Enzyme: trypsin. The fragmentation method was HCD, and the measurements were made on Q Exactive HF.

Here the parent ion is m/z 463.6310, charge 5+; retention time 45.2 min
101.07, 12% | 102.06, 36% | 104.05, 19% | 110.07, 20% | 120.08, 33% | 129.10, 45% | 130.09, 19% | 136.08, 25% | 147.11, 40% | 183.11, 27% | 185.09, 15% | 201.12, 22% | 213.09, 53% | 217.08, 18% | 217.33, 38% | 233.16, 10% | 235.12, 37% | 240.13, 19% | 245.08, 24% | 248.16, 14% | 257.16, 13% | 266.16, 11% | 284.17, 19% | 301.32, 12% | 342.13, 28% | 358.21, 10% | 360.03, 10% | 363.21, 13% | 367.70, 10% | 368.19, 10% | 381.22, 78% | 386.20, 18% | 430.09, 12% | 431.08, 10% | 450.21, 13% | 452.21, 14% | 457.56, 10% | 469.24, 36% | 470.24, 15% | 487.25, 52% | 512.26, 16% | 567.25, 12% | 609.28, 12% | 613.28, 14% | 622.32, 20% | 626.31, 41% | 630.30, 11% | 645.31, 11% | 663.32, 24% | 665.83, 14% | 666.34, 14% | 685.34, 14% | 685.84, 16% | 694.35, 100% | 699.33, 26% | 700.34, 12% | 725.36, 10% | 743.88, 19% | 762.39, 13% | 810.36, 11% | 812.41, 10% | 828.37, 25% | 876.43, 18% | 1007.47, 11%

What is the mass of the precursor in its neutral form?
First m/z − 1.00728, then × 5: 2313.119 Da.

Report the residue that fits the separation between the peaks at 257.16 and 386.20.
Gap of 129.04 observed, consistent with residue mass 129.04 for glutamate (E).

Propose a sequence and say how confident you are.
KQETPDEVGSQRFSVNMPHK
ID confidence: 0.99
Runners-up: -

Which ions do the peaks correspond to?
immonium Q = 101.07 | immonium E = 102.06 | immonium M = 104.05 | immonium H = 110.07 | b2-H2O 2+ = 120.08 | y1-H2O = 129.10 | y1-NH3 = 130.09 | y1 = 147.11 | b3-NH3 2+ = 185.09 | internal-PD = 213.09 | internal-DE-CO = 217.08 | internal-PH = 235.12 | b2-NH3 = 240.13 | internal-DE = 245.08 | b2 = 257.16 | y2-H2O = 266.16 | y2 = 284.17 | internal-PDE = 342.13 | a3 = 358.21 | b3-H2O = 368.19 | y3 = 381.22 | b3 = 386.20 | b4-H2O = 469.24 | b4 = 487.25 | y4 = 512.26 | y5-NH3 = 609.28 | y10 2+ = 622.32 | y5 = 626.31 | b17 3+ = 645.31 | y11 2+ = 665.83 | y11 2+ isotope = 666.34 | y12-H2O 2+ = 685.34 | y12-H2O 2+ isotope = 685.84 | y12 2+ = 694.35 | b6 = 699.33 | y13 2+ = 743.88 | b7-H2O = 810.36 | y7 = 812.41 | b7 = 828.37 | b18-NH3 2+ = 1007.47

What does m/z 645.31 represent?
m/z 645.31 is assigned as b17 3+, that is, the first 17 residues (KQETPDEVGSQRFSVNM), charge 3+.